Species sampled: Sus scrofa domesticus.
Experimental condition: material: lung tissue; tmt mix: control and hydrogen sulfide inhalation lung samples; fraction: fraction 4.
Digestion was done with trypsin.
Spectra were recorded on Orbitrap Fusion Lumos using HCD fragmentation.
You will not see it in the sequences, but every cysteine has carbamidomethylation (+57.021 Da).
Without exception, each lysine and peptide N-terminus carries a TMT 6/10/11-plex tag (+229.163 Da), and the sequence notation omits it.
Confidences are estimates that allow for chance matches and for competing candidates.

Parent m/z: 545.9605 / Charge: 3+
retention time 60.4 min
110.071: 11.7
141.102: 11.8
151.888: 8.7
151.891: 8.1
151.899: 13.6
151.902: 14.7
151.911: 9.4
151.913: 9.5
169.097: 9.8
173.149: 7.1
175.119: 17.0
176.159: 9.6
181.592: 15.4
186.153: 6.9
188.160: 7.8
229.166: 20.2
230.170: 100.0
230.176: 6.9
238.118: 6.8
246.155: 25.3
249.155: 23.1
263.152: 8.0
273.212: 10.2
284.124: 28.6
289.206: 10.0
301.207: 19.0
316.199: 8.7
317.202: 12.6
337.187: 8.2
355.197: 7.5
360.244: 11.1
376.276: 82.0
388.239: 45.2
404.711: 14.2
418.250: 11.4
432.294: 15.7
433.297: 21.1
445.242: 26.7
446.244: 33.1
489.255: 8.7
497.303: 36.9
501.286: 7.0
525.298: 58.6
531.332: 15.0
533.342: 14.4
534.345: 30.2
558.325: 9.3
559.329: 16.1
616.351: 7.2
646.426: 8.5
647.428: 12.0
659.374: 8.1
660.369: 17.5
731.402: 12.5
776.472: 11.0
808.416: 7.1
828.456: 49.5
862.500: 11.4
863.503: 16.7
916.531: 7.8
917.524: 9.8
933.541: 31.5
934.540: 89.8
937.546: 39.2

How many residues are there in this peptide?
Peptide length = 14 residues.

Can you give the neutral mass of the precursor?
M = (m/z − 1.00728) × 3 = 1634.860 Da.

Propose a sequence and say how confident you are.
ASHPADPASVVEAR, 0.99

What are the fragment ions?
110.071 [imm. H]; 175.119 [y1]; 230.170 [whole tag]; 246.155 [y2]; 263.152 [b3²⁺]; 273.212 [a1]; 284.124 [internal PAD]; 301.207 [b1]; 355.197 [internal PASV]; 360.244 [a2]; 388.239 [b2]; 404.711 [b6²⁺]; 497.303 [a3]; 525.298 [b3]; 660.369 [y6]; 731.402 [y7]; 808.416 [b6]; 828.456 [y8]

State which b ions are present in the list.
b1, b2, b3 and b6.

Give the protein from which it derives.
Dipeptidyl peptidase 2 (A0A8D0MWR2), residues 821 to 834 (not unique: other genes encoding it, 11).

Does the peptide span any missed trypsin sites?
No missed sites.

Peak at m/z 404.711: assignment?
Identity of m/z 404.711: b6²⁺ - the first 6 residues (ASHPAD), charge 2+.